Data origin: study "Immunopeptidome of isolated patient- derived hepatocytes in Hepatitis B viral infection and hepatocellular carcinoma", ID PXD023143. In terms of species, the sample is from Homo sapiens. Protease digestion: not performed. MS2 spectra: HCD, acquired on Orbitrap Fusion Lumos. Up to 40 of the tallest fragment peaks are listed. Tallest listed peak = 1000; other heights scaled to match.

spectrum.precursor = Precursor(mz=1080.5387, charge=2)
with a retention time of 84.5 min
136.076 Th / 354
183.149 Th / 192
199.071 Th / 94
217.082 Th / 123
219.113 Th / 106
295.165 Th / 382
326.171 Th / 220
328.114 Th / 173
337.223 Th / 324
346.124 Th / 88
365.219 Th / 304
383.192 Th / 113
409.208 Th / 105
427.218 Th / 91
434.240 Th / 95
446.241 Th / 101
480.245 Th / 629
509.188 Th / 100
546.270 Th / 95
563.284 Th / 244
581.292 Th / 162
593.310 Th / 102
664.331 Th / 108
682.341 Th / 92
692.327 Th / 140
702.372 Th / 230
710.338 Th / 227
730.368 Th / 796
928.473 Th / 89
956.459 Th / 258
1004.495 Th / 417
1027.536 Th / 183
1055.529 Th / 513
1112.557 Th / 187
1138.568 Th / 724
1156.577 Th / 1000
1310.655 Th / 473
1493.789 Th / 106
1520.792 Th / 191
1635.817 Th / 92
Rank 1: FAVQFHPEVTPGPIDTEYL - 99%
Molecular formula: C102H146N22O30
Calculated mass: 2159.0575 Da
Error: +2.5 ppm
Intensity explained: 81%
Bond coverage: 11 of 18
Source protein: Carbamoyl-phosphate synthase [ammonia], mitochondrial (CPS1, P31327)
Residues: 372-390
Order not fixed by the main ion series: F1-A2, V3-Q4, P7-E8, P11-G12, P13-I14, T16-E17, Y18-L19
Peak labels:
1156.58	b10+
730.37	b6+
1138.57	b10-H2O+
480.25	PGPID internal
1055.53	b9+
1310.66	b12+
1004.50	y9+
295.17	y2+
136.08	imm. Y
365.22	PGPI internal
956.46	b8+
702.37	a6+
326.17	PEV internal
1520.79	b14+
1027.54	a9+
328.11	DTE-H2O internal
581.29	PEVTPG internal
217.08	DT internal
383.19	GPID internal
219.11	b2+
593.31	b5+
446.24	b4+
509.19	DTEY internal
199.07	DT-H2O internal
1635.82	b15+
427.22	PEVT internal
928.47	a8+
346.12	DTE internal